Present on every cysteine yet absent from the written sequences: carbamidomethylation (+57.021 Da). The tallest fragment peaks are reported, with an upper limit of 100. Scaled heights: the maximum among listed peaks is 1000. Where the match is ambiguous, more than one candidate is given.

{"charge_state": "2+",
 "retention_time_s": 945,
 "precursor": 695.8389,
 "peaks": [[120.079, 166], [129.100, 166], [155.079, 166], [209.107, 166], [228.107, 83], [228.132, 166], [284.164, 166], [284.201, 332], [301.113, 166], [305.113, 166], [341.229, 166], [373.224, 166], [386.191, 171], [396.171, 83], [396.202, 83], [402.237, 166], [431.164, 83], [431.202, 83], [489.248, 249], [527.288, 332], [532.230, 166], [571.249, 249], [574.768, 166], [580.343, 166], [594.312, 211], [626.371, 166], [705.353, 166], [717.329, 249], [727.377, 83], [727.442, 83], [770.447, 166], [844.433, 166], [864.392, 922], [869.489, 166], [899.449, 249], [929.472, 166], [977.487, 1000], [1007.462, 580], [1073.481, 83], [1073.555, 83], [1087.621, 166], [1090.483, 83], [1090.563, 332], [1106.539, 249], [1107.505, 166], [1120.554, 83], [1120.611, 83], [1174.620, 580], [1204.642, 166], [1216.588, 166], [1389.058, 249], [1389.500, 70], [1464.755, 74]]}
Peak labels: imm F at 120.08; b4 at 301.11; y4 at 489.25; b6 at 527.29; y6 at 717.33; y7 at 864.39; y8 at 977.49; y9-NH3 at 1073.56; y9 at 1090.56
What it could be:
- GEGGIIFNNQGER (good)
Molecular formula: C58H91N19O21
Theoretical neutral mass: 1389.6637 Da
Mass error: -0.3 ppm
Explained intensity: 32%
Backbone bonds with an ion: 5 of 12
Precursor neutral mass: 1389.663 Da
Order not shown by the fragments: G1-G4, Q10-R13

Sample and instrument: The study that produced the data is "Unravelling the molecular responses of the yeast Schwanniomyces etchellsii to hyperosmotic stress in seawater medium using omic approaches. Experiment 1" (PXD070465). The sample: organism: Schwanniomyces etchellsii; strain: CECT 11406; material: yeast cells. Proteins were proteolysed with trypsin. The instrument used was TripleTOF 6600+.